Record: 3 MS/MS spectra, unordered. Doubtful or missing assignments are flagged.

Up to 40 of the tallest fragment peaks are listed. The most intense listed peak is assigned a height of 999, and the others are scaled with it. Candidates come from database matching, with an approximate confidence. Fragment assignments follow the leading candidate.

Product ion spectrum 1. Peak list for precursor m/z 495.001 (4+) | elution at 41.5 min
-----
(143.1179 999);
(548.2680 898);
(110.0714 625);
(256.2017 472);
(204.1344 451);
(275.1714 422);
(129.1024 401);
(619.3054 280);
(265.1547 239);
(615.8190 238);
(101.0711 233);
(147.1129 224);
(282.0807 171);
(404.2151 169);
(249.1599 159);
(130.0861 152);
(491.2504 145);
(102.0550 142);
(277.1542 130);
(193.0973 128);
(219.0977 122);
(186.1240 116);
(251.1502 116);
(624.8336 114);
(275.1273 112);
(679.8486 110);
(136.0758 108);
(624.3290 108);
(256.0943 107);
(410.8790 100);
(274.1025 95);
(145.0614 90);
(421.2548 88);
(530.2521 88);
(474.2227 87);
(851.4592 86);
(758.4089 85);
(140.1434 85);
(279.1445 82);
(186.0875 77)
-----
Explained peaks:
- immonium Q, 101.07
- immonium E, 102.06
- immonium H, 110.07
- y1-H2O, 129.10
- y1-NH3, 130.09
- a1, 143.12
- internal GS, 145.06
- y1, 147.11
- internal AN, 186.09
- y2-H2O, 186.12
- y2, 204.13
- internal IH, 251.15
- internal GSE-H2O, 256.09
- a2, 256.20
- internal GSE, 274.10
- internal HH, 275.13
- y3, 275.17
- y4, 404.22
- b11+++, 410.88
- b3, 421.25
- y5-NH3, 474.22
- y5, 491.25
- y6-H2O, 530.25
- y6, 548.27
- b11++, 615.82
- y7, 619.31
- b12++, 679.85
- b7, 851.46
Candidate: (cam)-LIHHGVHHGANQAGSEAGK
Match confidence: moderate

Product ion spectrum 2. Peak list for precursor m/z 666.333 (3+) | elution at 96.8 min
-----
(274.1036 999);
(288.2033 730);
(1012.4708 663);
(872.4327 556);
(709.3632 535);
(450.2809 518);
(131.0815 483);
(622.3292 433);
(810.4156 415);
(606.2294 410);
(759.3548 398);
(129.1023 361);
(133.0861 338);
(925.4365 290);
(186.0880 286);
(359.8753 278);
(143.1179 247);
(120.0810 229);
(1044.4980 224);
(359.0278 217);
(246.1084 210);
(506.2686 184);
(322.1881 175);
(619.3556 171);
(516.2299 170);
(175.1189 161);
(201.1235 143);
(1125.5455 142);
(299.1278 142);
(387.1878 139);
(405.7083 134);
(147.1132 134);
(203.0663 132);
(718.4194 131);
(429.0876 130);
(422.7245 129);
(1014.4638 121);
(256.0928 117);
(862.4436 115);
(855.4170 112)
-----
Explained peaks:
- immonium F, 120.08
- y1-H2O, 129.10
- a1, 131.08
- y1, 147.11
- internal IS, 201.12
- internal SD, 203.07
- a2, 246.11
- b2-H2O, 256.09
- b2, 274.10
- b3, 387.19
- y7++, 405.71
- y3, 450.28
- b4, 516.23
- y5, 622.33
- y6, 709.36
- b6, 759.35
- y7, 810.42
- b7-NH3, 855.42
- y15++, 862.44
- b7, 872.43
- y8, 925.44
- y9, 1012.47
- y10, 1125.55
Candidate: (cam)-TDLEKDIISDTSGDFRK
Match confidence: moderate

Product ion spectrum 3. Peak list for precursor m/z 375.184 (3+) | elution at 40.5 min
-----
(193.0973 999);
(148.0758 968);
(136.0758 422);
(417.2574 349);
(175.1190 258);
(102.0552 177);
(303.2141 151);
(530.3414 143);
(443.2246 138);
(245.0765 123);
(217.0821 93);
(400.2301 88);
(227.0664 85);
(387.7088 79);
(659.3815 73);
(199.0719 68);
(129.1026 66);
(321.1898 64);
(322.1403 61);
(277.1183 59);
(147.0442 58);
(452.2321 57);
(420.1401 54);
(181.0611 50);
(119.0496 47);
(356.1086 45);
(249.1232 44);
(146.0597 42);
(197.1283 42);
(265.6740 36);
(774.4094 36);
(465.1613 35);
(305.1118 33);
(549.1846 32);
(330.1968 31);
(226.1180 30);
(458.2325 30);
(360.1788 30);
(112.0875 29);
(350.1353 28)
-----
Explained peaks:
- immonium E, 102.06
- immonium R-NH3, 112.09
- immonium Y, 136.08
- y1, 175.12
- a1, 193.10
- internal ED-CO, 217.08
- internal ED-H2O, 227.07
- internal ED, 245.08
- y4++, 265.67
- y2, 303.21
- y5-H2O++, 321.19
- a2, 322.14
- y5++, 330.20
- b2, 350.14
- y6++, 387.71
- y3-NH3, 400.23
- y3, 417.26
- y7-H2O++, 443.22
- y7++, 452.23
- b3, 465.16
- y4, 530.34
- y5, 659.38
- y6, 774.41
Candidate: (cam)-YEDEINKR
Match confidence: strong

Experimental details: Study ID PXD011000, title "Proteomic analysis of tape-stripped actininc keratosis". organism=Homo sapiens. Tape-stripped stratum corneum; RapiGest extraction with sonication and heating, TCEP reduction, iodoacetamide alkylation, trypsin digestion, Oasis HLB desalting; label-free LC-MS/MS on Q Exactive. The enzyme used for digestion was trypsin. Instrument: Q Exactive, HCD.